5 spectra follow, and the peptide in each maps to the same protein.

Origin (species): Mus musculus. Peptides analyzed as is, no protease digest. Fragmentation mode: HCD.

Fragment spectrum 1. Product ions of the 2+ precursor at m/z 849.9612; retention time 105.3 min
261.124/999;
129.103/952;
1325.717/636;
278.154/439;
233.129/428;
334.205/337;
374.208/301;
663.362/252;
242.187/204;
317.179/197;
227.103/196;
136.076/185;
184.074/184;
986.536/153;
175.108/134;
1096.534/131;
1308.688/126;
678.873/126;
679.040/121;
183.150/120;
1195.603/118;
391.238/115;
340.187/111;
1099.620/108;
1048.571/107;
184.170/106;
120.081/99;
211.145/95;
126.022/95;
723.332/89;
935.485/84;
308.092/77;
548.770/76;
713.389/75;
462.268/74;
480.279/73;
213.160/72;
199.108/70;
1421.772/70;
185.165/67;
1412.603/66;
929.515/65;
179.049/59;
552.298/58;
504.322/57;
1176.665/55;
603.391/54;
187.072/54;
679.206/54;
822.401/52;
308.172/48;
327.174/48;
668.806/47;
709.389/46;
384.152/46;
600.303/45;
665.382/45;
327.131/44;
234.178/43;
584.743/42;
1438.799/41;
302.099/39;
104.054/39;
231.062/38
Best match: YPIPELGPNDVLLKM
Estimated confidence: almost certain, 98%
Assignments:
261.124/999 "b_2";
129.103/952 "unassigned";
1325.717/636 "y_12";
278.154/439 "y_2";
233.129/428 "a_2";
334.205/337 "unassigned";
374.208/301 "b_3";
663.362/252 "y_12^2+";
242.187/204 "internal LK";
317.179/197 "unassigned";
227.103/196 "internal PE";
136.076/185 "imm. Y";
184.074/184 "unassigned";
986.536/153 "y_9";
175.108/134 "unassigned";
1096.534/131 "b_10";
1308.688/126 "b_12";
678.873/126 "unassigned";
679.040/121 "unassigned";
183.150/120 "internal PI-28";
1195.603/118 "b_11";
391.238/115 "y_3";
340.187/111 "internal IPE";
1099.620/108 "y_10";
1048.571/107 "unassigned";
184.170/106 "unassigned";
120.081/99 "unassigned";
211.145/95 "internal PI";
126.022/95 "unassigned";
723.332/89 "unassigned";
935.485/84 "unassigned";
308.092/77 "unassigned";
548.770/76 "unassigned";
713.389/75 "b_6";
462.268/74 "unassigned";
480.279/73 "unassigned";
213.160/72 "internal VL";
199.108/70 "internal PE-28";
1421.772/70 "b_13";
185.165/67 "internal VL-28";
1412.603/66 "unassigned";
929.515/65 "y_8";
179.049/59 "unassigned";
552.298/58 "unassigned";
504.322/57 "y_4";
1176.665/55 "unassigned";
603.391/54 "y_5";
187.072/54 "unassigned";
679.206/54 "unassigned";
822.401/52 "unassigned";
308.172/48 "unassigned";
327.174/48 "unassigned";
668.806/47 "unassigned";
709.389/46 "unassigned";
384.152/46 "internal GPND";
600.303/45 "b_5";
665.382/45 "unassigned";
327.131/44 "internal PND";
234.178/43 "unassigned";
584.743/42 "unassigned";
1438.799/41 "y_13";
302.099/39 "unassigned";
104.054/39 "imm. M";
231.062/38 "unassigned"

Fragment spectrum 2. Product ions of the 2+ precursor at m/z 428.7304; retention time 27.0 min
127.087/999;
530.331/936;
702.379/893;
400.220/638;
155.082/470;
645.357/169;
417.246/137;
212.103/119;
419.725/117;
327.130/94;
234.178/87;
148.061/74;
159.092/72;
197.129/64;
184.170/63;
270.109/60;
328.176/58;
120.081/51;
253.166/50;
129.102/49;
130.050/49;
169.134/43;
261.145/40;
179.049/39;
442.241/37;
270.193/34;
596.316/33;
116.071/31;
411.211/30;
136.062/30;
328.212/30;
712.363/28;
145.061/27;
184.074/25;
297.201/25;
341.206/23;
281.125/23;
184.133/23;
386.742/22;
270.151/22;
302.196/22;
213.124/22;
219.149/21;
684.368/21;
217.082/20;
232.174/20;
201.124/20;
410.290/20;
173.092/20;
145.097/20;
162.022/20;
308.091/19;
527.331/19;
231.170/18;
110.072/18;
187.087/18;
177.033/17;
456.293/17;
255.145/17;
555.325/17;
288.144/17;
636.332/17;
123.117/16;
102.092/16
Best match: GPGDIRLE
Estimated confidence: almost certain, 99%
Assignments:
127.087/999 "a_2";
530.331/936 "y_4";
702.379/893 "y_6";
400.220/638 "y_7^2+";
155.082/470 "b_2";
645.357/169 "y_5";
417.246/137 "y_3";
212.103/119 "b_3";
419.725/117 "parent-18^2+";
327.130/94 "b_4";
234.178/87 "unassigned";
148.061/74 "y_1";
159.092/72 "unassigned";
197.129/64 "unassigned";
184.170/63 "unassigned";
270.109/60 "internal PGD";
328.176/58 "unassigned";
120.081/51 "unassigned";
253.166/50 "unassigned";
129.102/49 "unassigned";
130.050/49 "y_1-18";
169.134/43 "unassigned";
261.145/40 "y_2";
179.049/39 "unassigned";
442.241/37 "internal GDIR";
270.193/34 "internal IR";
596.316/33 "b_6";
116.071/31 "unassigned";
411.211/30 "unassigned";
136.062/30 "unassigned";
328.212/30 "unassigned";
712.363/28 "unassigned";
145.061/27 "unassigned";
184.074/25 "unassigned";
297.201/25 "unassigned";
341.206/23 "unassigned";
281.125/23 "unassigned";
184.133/23 "unassigned";
386.742/22 "unassigned";
270.151/22 "unassigned";
302.196/22 "unassigned";
213.124/22 "unassigned";
219.149/21 "unassigned";
684.368/21 "y_6-18";
217.082/20 "unassigned";
232.174/20 "unassigned";
201.124/20 "unassigned";
410.290/20 "unassigned";
173.092/20 "unassigned";
145.097/20 "unassigned";
162.022/20 "unassigned";
308.091/19 "unassigned";
527.331/19 "unassigned";
231.170/18 "unassigned";
110.072/18 "unassigned";
187.087/18 "unassigned";
177.033/17 "unassigned";
456.293/17 "unassigned";
255.145/17 "unassigned";
555.325/17 "unassigned";
288.144/17 "unassigned";
636.332/17 "unassigned";
123.117/16 "unassigned";
102.092/16 "unassigned"

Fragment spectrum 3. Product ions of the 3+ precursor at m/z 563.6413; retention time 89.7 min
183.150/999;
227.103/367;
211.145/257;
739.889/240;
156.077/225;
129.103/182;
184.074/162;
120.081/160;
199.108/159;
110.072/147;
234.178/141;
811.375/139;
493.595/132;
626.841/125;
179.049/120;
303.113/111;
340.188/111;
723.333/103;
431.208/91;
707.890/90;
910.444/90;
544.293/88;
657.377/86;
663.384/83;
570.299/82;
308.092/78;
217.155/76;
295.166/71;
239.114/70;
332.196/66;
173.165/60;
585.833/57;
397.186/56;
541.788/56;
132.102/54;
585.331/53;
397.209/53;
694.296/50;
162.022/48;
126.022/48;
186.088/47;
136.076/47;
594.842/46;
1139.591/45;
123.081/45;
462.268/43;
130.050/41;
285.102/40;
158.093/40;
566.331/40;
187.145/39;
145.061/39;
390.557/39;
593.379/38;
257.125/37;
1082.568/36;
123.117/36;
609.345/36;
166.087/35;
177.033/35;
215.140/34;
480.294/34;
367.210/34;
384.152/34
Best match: PIPELGPNDVLLKM(ox)H
Estimated confidence: almost certain, 99%
Assignments:
183.150/999 "a_2";
227.103/367 "internal PE";
211.145/257 "b_2";
739.889/240 "y_13^2+";
156.077/225 "y_1";
129.103/182 "unassigned";
184.074/162 "unassigned";
120.081/160 "unassigned";
199.108/159 "internal PE-28";
110.072/147 "imm. H";
234.178/141 "unassigned";
811.375/139 "unassigned";
493.595/132 "y_13^3+";
626.841/125 "y_11^2+";
179.049/120 "unassigned";
303.113/111 "y_2";
340.188/111 "internal IPE";
723.333/103 "unassigned";
431.208/91 "y_3";
707.890/90 "y_13-64^2+";
910.444/90 "unassigned";
544.293/88 "y_4";
657.377/86 "y_5";
663.384/83 "unassigned";
570.299/82 "y_10^2+";
308.092/78 "unassigned";
217.155/76 "unassigned";
295.166/71 "unassigned";
239.114/70 "y_2-64";
332.196/66 "unassigned";
173.165/60 "unassigned";
585.833/57 "unassigned";
397.186/56 "unassigned";
541.788/56 "y_9^2+";
132.102/54 "unassigned";
585.331/53 "unassigned";
397.209/53 "internal PELG";
694.296/50 "unassigned";
162.022/48 "unassigned";
126.022/48 "unassigned";
186.088/47 "unassigned";
136.076/47 "unassigned";
594.842/46 "y_11-64^2+";
1139.591/45 "y_10";
123.081/45 "unassigned";
462.268/43 "unassigned";
130.050/41 "unassigned";
285.102/40 "y_2-18";
158.093/40 "unassigned";
566.331/40 "unassigned";
187.145/39 "unassigned";
145.061/39 "unassigned";
390.557/39 "unassigned";
593.379/38 "y_5-64";
257.125/37 "unassigned";
1082.568/36 "y_9";
123.117/36 "unassigned";
609.345/36 "unassigned";
166.087/35 "unassigned";
177.033/35 "unassigned";
215.140/34 "unassigned";
480.294/34 "y_4-64";
367.210/34 "y_3-64";
384.152/34 "internal GPND"

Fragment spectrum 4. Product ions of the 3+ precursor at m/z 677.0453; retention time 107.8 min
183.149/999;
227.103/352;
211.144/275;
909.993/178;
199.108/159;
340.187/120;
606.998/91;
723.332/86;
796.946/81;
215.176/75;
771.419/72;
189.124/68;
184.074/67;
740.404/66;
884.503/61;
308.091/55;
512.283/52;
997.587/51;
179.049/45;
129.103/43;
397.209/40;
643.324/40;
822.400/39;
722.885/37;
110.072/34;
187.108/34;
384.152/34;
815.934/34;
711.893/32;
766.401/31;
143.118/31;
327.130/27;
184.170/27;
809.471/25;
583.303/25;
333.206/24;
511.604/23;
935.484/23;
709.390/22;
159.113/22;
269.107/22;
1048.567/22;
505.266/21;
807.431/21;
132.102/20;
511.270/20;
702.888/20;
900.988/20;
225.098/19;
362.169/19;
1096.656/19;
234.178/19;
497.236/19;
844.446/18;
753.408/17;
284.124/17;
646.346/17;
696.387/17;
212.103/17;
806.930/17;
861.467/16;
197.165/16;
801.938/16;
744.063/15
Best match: PIPELGPNDVLLKMHSVGI
Estimated confidence: almost certain, 99%
Assignments:
183.149/999 "a_2";
227.103/352 "internal PE";
211.144/275 "b_2";
909.993/178 "y_17^2+";
199.108/159 "internal PE-28";
340.187/120 "internal IPE";
606.998/91 "y_17^3+";
723.332/86 "unassigned";
796.946/81 "y_15^2+";
215.176/75 "unassigned";
771.419/72 "y_7";
189.124/68 "y_2";
184.074/67 "unassigned";
740.404/66 "y_14^2+";
884.503/61 "y_8";
308.091/55 "unassigned";
512.283/52 "y_5";
997.587/51 "y_9";
179.049/45 "unassigned";
129.103/43 "unassigned";
397.209/40 "internal PELG";
643.324/40 "y_6";
822.400/39 "unassigned";
722.885/37 "unassigned";
110.072/34 "imm. H";
187.108/34 "internal SV";
384.152/34 "internal GPND";
815.934/34 "unassigned";
711.893/32 "y_13^2+";
766.401/31 "unassigned";
143.118/31 "unassigned";
327.130/27 "internal PND";
184.170/27 "unassigned";
809.471/25 "unassigned";
583.303/25 "unassigned";
333.206/24 "unassigned";
511.604/23 "unassigned";
935.484/23 "unassigned";
709.390/22 "unassigned";
159.113/22 "internal SV-28";
269.107/22 "internal MH";
1048.567/22 "unassigned";
505.266/21 "unassigned";
807.431/21 "unassigned";
132.102/20 "y_1";
511.270/20 "unassigned";
702.888/20 "y_13-18^2+";
900.988/20 "y_17-18^2+";
225.098/19 "internal HS";
362.169/19 "unassigned";
1096.656/19 "y_10";
234.178/19 "unassigned";
497.236/19 "unassigned";
844.446/18 "unassigned";
753.408/17 "y_7-18";
284.124/17 "unassigned";
646.346/17 "unassigned";
696.387/17 "unassigned";
212.103/17 "internal PN";
806.930/17 "unassigned";
861.467/16 "y_16^2+";
197.165/16 "unassigned";
801.938/16 "unassigned";
744.063/15 "unassigned"

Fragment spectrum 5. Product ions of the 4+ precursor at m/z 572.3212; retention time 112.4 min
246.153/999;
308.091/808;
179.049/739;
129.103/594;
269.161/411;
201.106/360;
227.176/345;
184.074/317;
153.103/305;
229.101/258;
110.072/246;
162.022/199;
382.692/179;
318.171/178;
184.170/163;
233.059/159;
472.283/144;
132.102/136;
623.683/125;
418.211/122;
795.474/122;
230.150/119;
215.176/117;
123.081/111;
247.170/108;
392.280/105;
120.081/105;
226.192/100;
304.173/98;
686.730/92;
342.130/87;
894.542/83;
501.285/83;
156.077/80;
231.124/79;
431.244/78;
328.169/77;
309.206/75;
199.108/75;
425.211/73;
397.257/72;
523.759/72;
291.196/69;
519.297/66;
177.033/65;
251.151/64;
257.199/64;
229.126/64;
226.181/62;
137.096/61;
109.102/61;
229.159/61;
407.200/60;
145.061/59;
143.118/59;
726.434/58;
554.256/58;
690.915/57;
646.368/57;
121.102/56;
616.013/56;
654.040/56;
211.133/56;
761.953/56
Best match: PMVLGHEAAGTVTKVGELVKHL
Estimated confidence: almost certain, 99%
Assignments:
246.153/999 "unassigned";
308.091/808 "unassigned";
179.049/739 "unassigned";
129.103/594 "unassigned";
269.161/411 "y_2";
201.106/360 "a_2";
227.176/345 "unassigned";
184.074/317 "unassigned";
153.103/305 "unassigned";
229.101/258 "b_2";
110.072/246 "imm. H";
162.022/199 "unassigned";
382.692/179 "b_7^2+";
318.171/178 "b_6^2+";
184.170/163 "unassigned";
233.059/159 "unassigned";
472.283/144 "unassigned";
132.102/136 "y_1";
623.683/125 "unassigned";
418.211/122 "b_8^2+";
795.474/122 "y_7";
230.150/119 "unassigned";
215.176/117 "unassigned";
123.081/111 "unassigned";
247.170/108 "unassigned";
392.280/105 "unassigned";
120.081/105 "unassigned";
226.192/100 "unassigned";
304.173/98 "unassigned";
686.730/92 "y_20^3+";
342.130/87 "unassigned";
894.542/83 "y_8";
501.285/83 "unassigned";
156.077/80 "unassigned";
231.124/79 "unassigned";
431.244/78 "unassigned";
328.169/77 "b_3";
309.206/75 "unassigned";
199.108/75 "unassigned";
425.211/73 "unassigned";
397.257/72 "y_3";
523.759/72 "b_11-18^2+";
291.196/69 "unassigned";
519.297/66 "unassigned";
177.033/65 "unassigned";
251.151/64 "y_2-18";
257.199/64 "unassigned";
229.126/64 "unassigned";
226.181/62 "unassigned";
137.096/61 "unassigned";
109.102/61 "unassigned";
229.159/61 "unassigned";
407.200/60 "unassigned";
145.061/59 "unassigned";
143.118/59 "unassigned";
726.434/58 "y_14^2+";
554.256/58 "unassigned";
690.915/57 "y_13^2+";
646.368/57 "unassigned";
121.102/56 "unassigned";
616.013/56 "y_18^3+";
654.040/56 "unassigned";
211.133/56 "unassigned";
761.953/56 "y_15^2+"

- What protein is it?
  Sorbitol dehydrogenase (Sord, Q64442).

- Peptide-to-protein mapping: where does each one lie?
  GPGDIRLE (16-23), YPIPELGPNDVLLKM (25-39), PIPELGPNDVLLKMH (26-40), PIPELGPNDVLLKMHSVGI (26-44), PMVLGHEAAGTVTKVGELVKHL (65-86).

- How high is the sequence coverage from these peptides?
  50 of the 357 residues, or 14%.